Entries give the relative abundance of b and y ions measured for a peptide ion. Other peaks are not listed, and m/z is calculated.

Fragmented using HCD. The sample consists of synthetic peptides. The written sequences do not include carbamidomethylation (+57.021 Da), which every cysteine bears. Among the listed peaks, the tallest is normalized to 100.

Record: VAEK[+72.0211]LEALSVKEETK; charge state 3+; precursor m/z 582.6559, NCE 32
171.113=100 [b2]
820.441=84 [y7]
823.946=79 [y14²⁺]
147.113=76 [y1]
800.427=68 [b14²⁺]
623.848=66 [y11²⁺]
723.906=54 [y12²⁺]
634.341=54 [y5]
788.427=49 [y13²⁺]
500.271=48 [b4]
248.160=44 [y2]
1004.562=39 [y9]
567.306=37 [y10²⁺]
467.266=33 [y8²⁺]
1133.605=27 [y10]
933.525=20 [y8]
506.246=19 [y4]
250.639=17 [b4²⁺]
1246.689=16 [y11]
733.409=13 [y6]
377.203=9 [y3]
613.356=8 [b5]
300.155=7 [b3]
926.519=5 [b8]

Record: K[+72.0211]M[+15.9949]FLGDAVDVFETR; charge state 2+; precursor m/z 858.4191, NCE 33
1108.527=100 [y10]
1368.679=81 [y12]
348.159=53 [b2]
1221.611=46 [y11]
936.479=43 [y8]
495.227=38 [b3]
651.346=37 [y5]
766.373=20 [y6]
276.167=19 [y2]
1051.505=16 [y9]
552.278=15 [y4]
865.441=14 [y7]
175.119=10 [y1]
405.209=6 [y3]
1515.715=5 [y13]
608.311=5 [b4]
780.360=2 [b6]
665.333=1 [b5]
1065.492=1 [b9]
426.202=1 [b7²⁺]
851.397=1 [b7]

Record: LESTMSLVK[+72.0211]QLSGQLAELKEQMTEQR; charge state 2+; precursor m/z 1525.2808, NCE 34
431.214=100 [b4]
243.134=73 [b2]
175.119=60 [y1]
330.166=43 [b3]

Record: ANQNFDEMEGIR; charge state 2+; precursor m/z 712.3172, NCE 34
1110.488=100 [y9]
175.119=80 [y1]
849.377=71 [y7]
996.445=63 [y8]
734.350=56 [y6]
345.224=41 [y3]
605.308=31 [y5]
474.267=19 [y4]
186.087=18 [b2]
1238.547=14 [y10]
314.146=12 [b3]
288.203=6 [y2]
575.257=6 [b5]

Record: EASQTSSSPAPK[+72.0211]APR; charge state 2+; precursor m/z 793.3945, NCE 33
808.468=100 [y7]
1069.564=57 [y10]
640.378=43 [y5]
982.532=42 [y9]
1170.611=42 [y11]
895.500=38 [y8]
175.119=30 [y1]
272.172=23 [y2]
343.209=14 [y3]
201.087=9 [b2]
711.415=6 [y6]
288.119=4 [b3]

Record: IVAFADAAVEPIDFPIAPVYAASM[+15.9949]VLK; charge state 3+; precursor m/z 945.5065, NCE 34
1094.591=100 [y10]
898.470=36 [y8]
1375.765=34 [y13]
759.404=33 [b8]
1165.629=32 [y11]
987.515=26 [b10]
858.472=22 [b9]
213.160=22 [b2]
688.366=21 [b7]
284.197=20 [b3]
735.407=17 [y7]
664.370=15 [y6]
593.333=10 [y5]
1278.713=9 [y12]
547.799=9 [y10²⁺]
617.329=8 [b6]
260.197=7 [y2]
997.539=7 [y9]
502.302=7 [b5]
147.113=7 [y1]
506.301=6 [y4]
1637.861=4 [y15]
583.318=3 [y11²⁺]
1522.834=3 [y14]
431.265=3 [b4]
1459.747=3 [b14]
359.265=3 [y3]

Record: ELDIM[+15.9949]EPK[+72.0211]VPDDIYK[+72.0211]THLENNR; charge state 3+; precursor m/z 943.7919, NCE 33
1686.808=100 [y13]
843.908=93 [y13²⁺]
1042.026=52 [y16²⁺]
883.438=37 [y7]
1246.617=29 [y9]
358.161=29 [b3]
1083.554=26 [y8]
782.390=23 [y6]
645.331=22 [y5]
532.247=20 [y4]
175.119=20 [y1]
893.442=18 [y14²⁺]
403.205=16 [y3]
1359.702=14 [y10]
1474.729=12 [y11]
442.223=12 [y7²⁺]
542.281=10 [y8²⁺]
471.245=10 [b4]
391.699=9 [y6²⁺]
243.134=9 [b2]
680.354=8 [y10²⁺]
289.162=8 [y2]
1785.877=7 [y14]
618.280=6 [b5]
795.381=5 [y12²⁺]

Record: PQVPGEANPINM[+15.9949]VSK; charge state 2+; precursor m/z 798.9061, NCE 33
226.119=100 [b2]
325.187=32 [b3]
1272.625=9 [y12]
804.428=6 [y7]
234.145=4 [y2]
679.341=3 [b7]
594.292=3 [y5]
147.113=2 [y1]
793.384=2 [b8]
636.816=2 [y12²⁺]
333.213=2 [y3]
918.471=2 [y8]
1175.573=2 [y11]
480.249=1 [y4]

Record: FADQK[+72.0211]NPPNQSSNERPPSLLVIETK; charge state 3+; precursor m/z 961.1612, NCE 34
1053.563=100 [y19²⁺]
1005.037=21 [y18²⁺]
248.160=20 [y2]
1110.585=16 [y20²⁺]
219.113=12 [b2]
662.314=11 [b5]
490.287=10 [y4]
334.140=8 [b3]
462.198=8 [b4]
377.203=7 [y3]
1096.661=6 [y10]
776.357=5 [b6]
147.113=5 [y1]
589.356=4 [y5]
956.510=4 [y17²⁺]
437.209=4 [b7²⁺]
835.460=4 [y15²⁺]
1252.762=4 [y11]
702.440=2 [y6]
1582.880=2 [y14]
791.944=2 [y14²⁺]
1669.912=2 [y15]
1495.848=2 [y13]
1210.643=1 [y21²⁺]
899.489=1 [y16²⁺]
748.428=1 [y13²⁺]
1912.013=1 [y17]

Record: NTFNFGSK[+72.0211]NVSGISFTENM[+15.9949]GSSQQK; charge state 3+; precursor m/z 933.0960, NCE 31
216.098=100 [b2]
147.113=99 [y1]
634.315=71 [y6]
895.394=70 [y8]
781.351=64 [y7]
624.278=47 [b5]
1272.552=44 [y11]
275.171=44 [y2]
477.209=43 [b4]
1125.484=42 [y10]
363.166=41 [b3]
1359.584=40 [y12]
403.230=37 [y3]
490.262=28 [y4]
636.780=28 [y11²⁺]
1082.486=21 [b19²⁺]
1082.490=21 [b9]
563.246=21 [y10²⁺]
1325.612=18 [b12]
968.447=14 [b8]
836.902=9 [b15²⁺]
1529.690=8 [y14]
577.294=8 [y5]
1181.559=8 [b10]
808.865=6 [y15²⁺]
1268.591=6 [b11]
1291.595=6 [y23²⁺]
765.349=5 [y14²⁺]
1672.797=3 [b15]
1616.722=3 [y15]
541.749=3 [b9²⁺]
138.089=2 [y2²⁺]